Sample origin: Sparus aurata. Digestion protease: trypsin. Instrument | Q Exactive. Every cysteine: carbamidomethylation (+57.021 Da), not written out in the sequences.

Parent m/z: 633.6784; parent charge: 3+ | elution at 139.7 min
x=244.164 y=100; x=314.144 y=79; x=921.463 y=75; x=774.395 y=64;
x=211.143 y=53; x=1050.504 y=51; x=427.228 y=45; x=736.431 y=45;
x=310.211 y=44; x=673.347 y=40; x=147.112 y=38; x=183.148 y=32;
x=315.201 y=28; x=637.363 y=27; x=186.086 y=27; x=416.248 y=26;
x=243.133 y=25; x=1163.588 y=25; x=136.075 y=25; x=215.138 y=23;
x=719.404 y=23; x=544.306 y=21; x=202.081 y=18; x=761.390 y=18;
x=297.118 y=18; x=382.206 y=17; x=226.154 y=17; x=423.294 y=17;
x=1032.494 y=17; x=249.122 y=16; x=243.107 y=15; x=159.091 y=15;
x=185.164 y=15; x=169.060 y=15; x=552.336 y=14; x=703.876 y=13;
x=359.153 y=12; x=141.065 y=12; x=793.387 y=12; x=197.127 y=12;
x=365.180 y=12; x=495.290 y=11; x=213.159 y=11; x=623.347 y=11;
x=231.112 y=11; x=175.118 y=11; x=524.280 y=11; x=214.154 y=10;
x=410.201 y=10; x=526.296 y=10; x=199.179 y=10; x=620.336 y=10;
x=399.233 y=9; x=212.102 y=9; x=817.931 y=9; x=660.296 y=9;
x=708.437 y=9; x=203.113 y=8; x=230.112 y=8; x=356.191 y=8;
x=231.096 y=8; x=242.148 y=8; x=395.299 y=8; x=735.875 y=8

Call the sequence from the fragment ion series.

With m/z 633.6784 and charge 3+, the precursor has a neutral mass of 1898.013 Da.

Take water plus a proton (19.018) as the start and read the y series from the C-terminus:
y1 147.112: +128.094 = K
y2 244.164: +97.052 = P
y3 315.201: +71.037 = A
y4 416.248: +101.047 = T
y5 544.306: +128.058 = Q
y6 673.347: +129.041 = E
y7 774.395: +101.048 = T
y8 921.463: +147.068 = F
y9 1050.504: +129.041 = E
y10 1163.588: +113.084 = L/I
Remaining mass between the last y ion and MH+: 735.43 = a stretch that the mass alone does not identify

In the b series, reading runs from the N-terminus and begins at a proton (1.007):
b2 186.086: +185.079 = possibly A + N, or G + Q
b3 314.144: +128.058 = Q
b4 427.228: +113.084 = L/I
b5 524.280: +97.052 = P
b6 637.363: +113.083 = L/I
b7 736.431: +99.068 = V

From these steps alone: [185.079 Da]QLPLVLEFTEQTAPK. Mass does not tell L from I, so L stands for either.

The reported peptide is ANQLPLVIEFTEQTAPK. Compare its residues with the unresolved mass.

AN weighs 185.080, for the gap of 185.079.
Calculated mass 1898.015 Da; observed 1898.013 Da.

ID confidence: secure, 99%
Interpreted peaks: {"y_1": 147.112, "y_2": 244.164, "y_3": 315.201, "y_4": 416.248, "y_5": 544.306, "y_6": 673.347, "y_7": 774.395, "y_8": 921.463, "y_9": 1050.504, "y_10": 1163.588, "b_2": 186.086, "b_3": 314.144, "b_4": 427.228, "b_5": 524.280, "b_6": 637.363, "b_7": 736.431, "y_2-H2O": 226.154, "y_5-H2O": 526.296, "y_9-H2O": 1032.494, "b_2-NH3": 169.060, "b_3-NH3": 297.118, "b_4-NH3": 410.201, "b_6-NH3": 620.336, "b_7-NH3": 719.404, "a_4": 399.233, "a_7": 708.437, "int LP-CO": 183.148, "int LV-CO": 185.164, "int LP": 211.143, "int QT-H2O": 212.102, "int LV": 213.159, "int QL-CO": 214.154, "int IE-CO": 215.138, "int QT": 230.112, "int TE": 231.096, "int FT-H2O": 231.112, "int QL": 242.148, "int NQ": 243.107, "int IE": 243.133, "int FT": 249.122, "int PLV": 310.211, "int NQL": 356.191, "int TEQ": 359.153, "int LPLV": 423.294, "int PLVIE": 552.336}